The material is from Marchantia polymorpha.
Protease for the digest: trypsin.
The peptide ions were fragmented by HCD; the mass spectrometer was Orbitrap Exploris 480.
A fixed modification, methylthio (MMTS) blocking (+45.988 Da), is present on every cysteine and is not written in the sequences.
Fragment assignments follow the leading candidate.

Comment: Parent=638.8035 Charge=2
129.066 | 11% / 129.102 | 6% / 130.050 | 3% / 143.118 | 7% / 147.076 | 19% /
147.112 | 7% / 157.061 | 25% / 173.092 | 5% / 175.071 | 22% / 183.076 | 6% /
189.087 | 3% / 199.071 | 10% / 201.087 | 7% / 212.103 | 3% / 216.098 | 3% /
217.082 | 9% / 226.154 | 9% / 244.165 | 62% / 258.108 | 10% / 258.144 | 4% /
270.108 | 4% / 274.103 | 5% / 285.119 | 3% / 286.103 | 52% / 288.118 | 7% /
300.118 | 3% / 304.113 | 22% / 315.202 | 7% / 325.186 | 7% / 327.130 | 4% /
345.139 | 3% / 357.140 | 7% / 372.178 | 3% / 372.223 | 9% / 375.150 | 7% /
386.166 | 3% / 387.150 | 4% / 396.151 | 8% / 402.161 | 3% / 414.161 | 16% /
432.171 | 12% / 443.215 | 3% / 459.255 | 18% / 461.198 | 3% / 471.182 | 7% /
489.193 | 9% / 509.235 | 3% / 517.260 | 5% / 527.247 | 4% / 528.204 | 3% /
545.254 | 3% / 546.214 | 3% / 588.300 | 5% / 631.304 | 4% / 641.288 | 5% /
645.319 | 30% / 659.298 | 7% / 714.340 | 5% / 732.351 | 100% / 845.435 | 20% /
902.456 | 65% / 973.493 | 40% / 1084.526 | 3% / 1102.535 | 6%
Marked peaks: 147.11: y1, 244.17: y2, 315.20: y3, 372.22: y4, 459.26: y5, 588.30: y6, 645.32: y7, 732.35: y8, 845.44: y9, 902.46: y10, 973.49: y11, 1102.54: y12, 175.07: b2, 304.11: b3, 375.15: b4, 432.17: b5, 545.25: b6, 129.10: y1-H2O, 226.15: y2-H2O, 714.34: y8-H2O, 443.22: y10-NH3 2+, 1084.53: y12-H2O, 157.06: b2-H2O, 286.10: b3-H2O, 357.14: b4-H2O, 414.16: b5-H2O, 527.25: b6-H2O, 147.08: a2, 517.26: a6, 129.07: internal AG, 173.09: internal EA-CO, 183.08: internal EA-H2O, 189.09: internal SE-CO, 199.07: internal SE-H2O, 201.09: internal EA, 216.10: internal SGA, 217.08: internal SE, 258.11: internal EAG, 258.14: internal GIS, 270.11: internal SEA-H2O, 274.10: internal SGE, 288.12: internal SEA, 345.14: internal SEAG
Best candidate: SSEAGISGESGAPK
Match confidence: near certain
Modified residues: none
Molecular formula: C51H85N15O23
Calculated mass: 1275.5943 Da
Share of listed intensity explained: 88%
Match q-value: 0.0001
Neutral mass: 1275.592 Da